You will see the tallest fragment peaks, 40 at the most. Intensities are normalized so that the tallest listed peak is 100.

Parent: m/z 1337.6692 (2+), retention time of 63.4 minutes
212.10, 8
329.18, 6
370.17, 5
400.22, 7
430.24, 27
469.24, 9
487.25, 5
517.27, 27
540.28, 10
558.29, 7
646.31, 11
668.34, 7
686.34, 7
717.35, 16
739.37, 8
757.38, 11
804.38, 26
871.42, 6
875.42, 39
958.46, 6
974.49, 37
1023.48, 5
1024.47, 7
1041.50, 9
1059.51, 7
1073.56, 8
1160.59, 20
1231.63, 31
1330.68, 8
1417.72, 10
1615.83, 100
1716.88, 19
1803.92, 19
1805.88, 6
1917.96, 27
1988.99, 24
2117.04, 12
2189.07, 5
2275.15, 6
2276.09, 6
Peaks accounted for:
430.24 → y4
517.27 → y5 +S
646.31 → y6 +E
717.35 → y7 +A
804.38 → y8 +S
875.42 → y9 +A
974.49 → y10 +V
1073.56 → y11 +V
1160.59 → y12 +S
1231.63 → y13 +A
1417.72 → y15 +SV
1615.83 → y17 +PT
1716.88 → y18 +T
1803.92 → y19 +S
1917.96 → y20 +N
1988.99 → y21 +A
2117.04 → y22 +Q
329.18 → b4
400.22 → b5 +A
487.25 → b6 +S
558.29 → b7 +A
686.34 → b8 +Q
757.38 → b9 +A
871.42 → b10 +N
958.46 → b11 +S
1059.51 → b12 +T
212.10 → b3-H2O
469.24 → b6-H2O
540.28 → b7-H2O
668.34 → b8-H2O
739.37 → b9-H2O
1041.50 → b12-H2O
Leading candidate: GTAVASAQANSTPTSVASVVASAESPASR, probability 99%
Molecular formula: C109H184N34O44; Calculated mass: 2673.3206 Da; Mass error: +1.2 ppm; Intensity explained: 92%; Bond coverage: 20 of 28; Taxon: Mus musculus; Order taken from the database: G1-V4, P13-T14, S15-V16, P26-R29

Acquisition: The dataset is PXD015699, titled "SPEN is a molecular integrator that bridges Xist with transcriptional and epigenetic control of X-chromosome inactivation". Taxonomy: Mus musculus. Sample details: material: nuclear extract; extract: GFP-trap immunoprecipitate. Protease: trypsin. Which instrument and fragmentation? Q Exactive HF-X and HCD.